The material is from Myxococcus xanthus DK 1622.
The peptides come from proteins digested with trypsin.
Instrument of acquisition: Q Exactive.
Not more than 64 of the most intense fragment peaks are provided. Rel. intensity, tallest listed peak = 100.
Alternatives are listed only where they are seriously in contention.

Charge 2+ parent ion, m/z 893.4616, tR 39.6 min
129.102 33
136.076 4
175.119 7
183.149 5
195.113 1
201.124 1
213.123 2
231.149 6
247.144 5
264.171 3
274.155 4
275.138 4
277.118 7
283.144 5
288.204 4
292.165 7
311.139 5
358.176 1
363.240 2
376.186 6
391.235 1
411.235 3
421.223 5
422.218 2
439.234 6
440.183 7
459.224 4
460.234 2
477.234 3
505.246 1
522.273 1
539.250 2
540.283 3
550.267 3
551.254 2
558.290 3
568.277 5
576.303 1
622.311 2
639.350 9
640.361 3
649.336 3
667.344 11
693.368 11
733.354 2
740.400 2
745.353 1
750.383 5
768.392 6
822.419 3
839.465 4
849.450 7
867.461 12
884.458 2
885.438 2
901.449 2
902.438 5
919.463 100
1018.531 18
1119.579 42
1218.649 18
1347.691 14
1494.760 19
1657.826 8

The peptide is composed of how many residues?
15 amino acid residues.

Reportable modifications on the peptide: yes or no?
No modifications to list.

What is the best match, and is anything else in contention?
KYFEVTVPEGAYNLR (confidence 0.99)

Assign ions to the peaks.
136.076: imm(Y) | 175.119: y1 | 201.124: int VT | 264.171: a2 | 274.155: b2-H2O | 275.138: b2-NH3 | 277.118: int FE | 283.144: int YF-CO | 288.204: y2 | 292.165: b2 | 311.139: int YF | 358.176: int FEV-H2O | 376.186: int FEV | 411.235: a3 | 421.223: b3-H2O | 439.234: b3 | 440.183: int YFE | 460.234: y8++ | 477.234: int FEVT | 539.250: int YFEV | 540.283: a4 | 550.267: b4-H2O | 551.254: b4-NH3 | 568.277: b4 | 639.350: a5 | 649.336: b5-H2O | 667.344: b5 | 693.368: y6 | 740.400: a6 | 750.383: b6-H2O | 768.392: b6 | 822.419: y7 | 839.465: a7 | 849.450: b7-H2O | 867.461: b7 | 884.458: precursor-H2O++ | 901.449: y8-H2O | 902.438: y8-NH3 | 919.463: y8 | 1018.531: y9 | 1119.579: y10 | 1218.649: y11 | 1347.691: y12 | 1494.760: y13 | 1657.826: y14